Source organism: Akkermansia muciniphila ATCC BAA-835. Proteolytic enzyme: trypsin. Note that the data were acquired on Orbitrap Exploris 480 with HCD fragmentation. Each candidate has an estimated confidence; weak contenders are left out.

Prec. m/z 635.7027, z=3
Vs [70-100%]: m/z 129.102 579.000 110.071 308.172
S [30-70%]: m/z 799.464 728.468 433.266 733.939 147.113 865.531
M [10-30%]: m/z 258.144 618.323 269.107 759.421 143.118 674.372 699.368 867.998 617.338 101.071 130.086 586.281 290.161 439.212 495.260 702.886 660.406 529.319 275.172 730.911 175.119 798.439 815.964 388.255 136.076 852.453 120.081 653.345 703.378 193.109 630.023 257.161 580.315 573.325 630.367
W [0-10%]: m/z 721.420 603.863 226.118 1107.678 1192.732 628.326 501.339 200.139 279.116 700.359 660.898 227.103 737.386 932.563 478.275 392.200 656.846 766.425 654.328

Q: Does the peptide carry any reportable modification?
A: No, there is none to report.

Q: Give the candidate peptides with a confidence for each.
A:
* AVHMFLVNKHGAVLLQK (confidence 0.99)

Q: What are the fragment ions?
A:
- y1-H2O+, 129.102
- y15+++, 579.000
- immonium H, 110.071
- b3+, 308.172
- y14++, 799.464
- y7+, 728.468
- y8++, 433.266
- y13++, 733.939
- y1+, 147.113
- y8+, 865.531
- y2-NH3+, 258.144
- int(HM), 269.107
- b14++, 759.421
- a2+, 143.118
- b6+, 699.368
- y15++, 867.998
- immonium Q, 101.071
- y1-NH3+, 130.086
- b5+, 586.281
- b3-H2O+, 290.161
- b4+, 439.212
- b13++, 702.886
- y12++, 660.406
- y2+, 275.172
- b7+, 798.439
- b15++, 815.964
- y3+, 388.255
- immonium F, 120.081
- b12++, 653.345
- precursor-NH3+++, 630.023
- y2-H2O+, 257.161
- b10-H2O++, 580.315
- y11++, 603.863
- y10+, 1107.678
- y4+, 501.339
- int(MF), 279.116
- int(MFL), 392.200